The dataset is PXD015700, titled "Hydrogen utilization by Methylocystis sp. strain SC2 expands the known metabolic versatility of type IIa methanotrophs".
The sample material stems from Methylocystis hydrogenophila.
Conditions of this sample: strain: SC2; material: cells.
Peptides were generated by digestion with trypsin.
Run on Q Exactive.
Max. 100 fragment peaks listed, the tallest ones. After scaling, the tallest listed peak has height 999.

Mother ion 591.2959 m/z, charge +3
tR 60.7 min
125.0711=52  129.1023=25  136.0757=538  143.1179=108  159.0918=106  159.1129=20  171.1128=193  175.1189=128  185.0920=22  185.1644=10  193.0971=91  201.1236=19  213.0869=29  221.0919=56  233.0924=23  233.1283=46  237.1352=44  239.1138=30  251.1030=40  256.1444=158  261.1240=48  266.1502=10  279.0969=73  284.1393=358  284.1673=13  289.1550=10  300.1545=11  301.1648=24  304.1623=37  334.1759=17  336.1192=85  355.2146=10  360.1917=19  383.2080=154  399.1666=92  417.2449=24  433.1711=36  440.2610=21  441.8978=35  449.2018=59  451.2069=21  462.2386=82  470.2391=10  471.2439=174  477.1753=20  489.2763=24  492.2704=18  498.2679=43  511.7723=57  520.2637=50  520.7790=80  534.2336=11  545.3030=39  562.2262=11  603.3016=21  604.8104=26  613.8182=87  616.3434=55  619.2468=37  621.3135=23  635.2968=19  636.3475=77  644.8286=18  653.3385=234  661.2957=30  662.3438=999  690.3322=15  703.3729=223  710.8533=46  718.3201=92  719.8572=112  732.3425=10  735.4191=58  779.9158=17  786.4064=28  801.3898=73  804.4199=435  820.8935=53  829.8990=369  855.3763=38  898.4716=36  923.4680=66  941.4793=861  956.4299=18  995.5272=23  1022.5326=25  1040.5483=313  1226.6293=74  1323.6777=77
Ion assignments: 175.1189 is y(1) | 304.1623 is y(2) | 417.2449 is y(3) | 545.3030 is y(4) | 616.3434 is y(5) | 703.3729 is y(6) | 804.4199 is y(7) | 941.4793 is y(8) | 471.2439 is y(8)++ | 1040.5483 is y(9) | 520.7790 is y(9)++ | 1226.6293 is y(10) | 613.8182 is y(10)++ | 1323.6777 is y(11) | 662.3438 is y(11)++ | 719.8572 is y(12)++ | 801.3898 is y(13)++ | 829.8990 is y(14)++ | 171.1128 is b(2) | 334.1759 is b(3) | 449.2018 is b(4) | 786.4064 is y(7)-H2O | 923.4680 is y(8)-H2O | 462.2386 is y(8)-H2O++ | 1022.5326 is y(9)-H2O | 511.7723 is y(9)-H2O++ | 604.8104 is y(10)-H2O++ | 653.3385 is y(11)-H2O++ | 710.8533 is y(12)-H2O++ | 820.8935 is y(14)-H2O++ | 143.1179 is a(2) | 185.0920 is internal DP-CO | 193.0971 is internal GY-CO | 213.0869 is internal DP | 221.0919 is internal GY | 237.1352 is internal VH | 239.1138 is internal HT | 251.1030 is internal YD-CO | 256.1444 is internal PW-CO | 279.0969 is internal YD | 284.1393 is internal PW | 336.1192 is internal GYD | 383.2080 is internal PWV | 399.1666 is internal DPW | 433.1711 is internal GYDP | 520.2637 is internal PWVH | 562.2262 is internal YDPW | 621.3135 is internal PWVHT | 136.0757 is Imm-Y | 159.0918 is Imm-W
Sequences that fit: {"IGYDPWVHTSAQIER": "99%"}
Mods: none
Precursor mass error: -1.7 ppm
Cleavages seen: 14 of 14
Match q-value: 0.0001
Precursor neutral mass: 1770.866 Da
Stretches of unproven order: none